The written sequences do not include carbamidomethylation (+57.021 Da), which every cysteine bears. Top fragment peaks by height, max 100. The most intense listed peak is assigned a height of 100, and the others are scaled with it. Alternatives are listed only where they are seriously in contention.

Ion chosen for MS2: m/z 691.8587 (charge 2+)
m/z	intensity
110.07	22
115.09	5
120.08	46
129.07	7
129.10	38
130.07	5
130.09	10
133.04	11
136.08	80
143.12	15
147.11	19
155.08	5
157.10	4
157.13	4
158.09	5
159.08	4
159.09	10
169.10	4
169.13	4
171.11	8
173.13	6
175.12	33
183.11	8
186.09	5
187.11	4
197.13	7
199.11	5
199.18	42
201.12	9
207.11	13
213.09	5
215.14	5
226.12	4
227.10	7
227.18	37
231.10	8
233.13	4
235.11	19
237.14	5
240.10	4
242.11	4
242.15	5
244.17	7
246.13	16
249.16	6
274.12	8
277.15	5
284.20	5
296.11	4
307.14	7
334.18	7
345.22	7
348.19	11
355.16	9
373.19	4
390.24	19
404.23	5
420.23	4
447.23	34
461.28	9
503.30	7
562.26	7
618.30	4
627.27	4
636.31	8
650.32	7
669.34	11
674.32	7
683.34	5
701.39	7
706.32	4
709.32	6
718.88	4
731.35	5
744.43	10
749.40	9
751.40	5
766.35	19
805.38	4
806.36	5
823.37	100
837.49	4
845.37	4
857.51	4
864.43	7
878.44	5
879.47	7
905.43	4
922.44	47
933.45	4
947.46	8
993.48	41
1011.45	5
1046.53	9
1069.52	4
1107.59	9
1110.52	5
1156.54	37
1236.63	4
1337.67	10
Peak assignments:
120.08  imm. F
129.10  int. VG-28
136.08  imm. Y
143.12  int. AV-28
157.10  int. VG
158.09  y1-17
159.08  int. GT
171.11  int. AV
175.12  y1
199.18  a2
207.11  int. YA-28
227.18  b2
235.11  int. YA
249.16  int. LY-28
277.15  int. LY
334.18  int. YAV
348.19  int. LYA
373.19  y3-17
390.24  b3
447.23  y4
461.28  b4
562.26  y5
683.34  p-17(2+)
709.32  y6
766.35  y7
823.37  y8
922.44  y9
993.48  y10
1156.54  y11
First choice: LLYAVGGFDGTNR
Estimated probability: 0.99
Modifications: none; Calculated mass: 1381.6990 Da; Protein: Kelch-like ECH-associated protein 1 (KEAP1, Q14145); Species: Homo sapiens

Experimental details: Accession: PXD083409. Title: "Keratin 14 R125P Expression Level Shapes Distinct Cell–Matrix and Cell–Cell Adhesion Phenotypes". This one is from Homo sapiens. The sample: material: integrin adhesion complexes from keratinocytes; time: 72 h culture; extract: DTBP-crosslinked integrin adhesion complex isolation, in-gel trypsin digestion. The enzyme used for digestion was trypsin. Spectra from Q Exactive HF.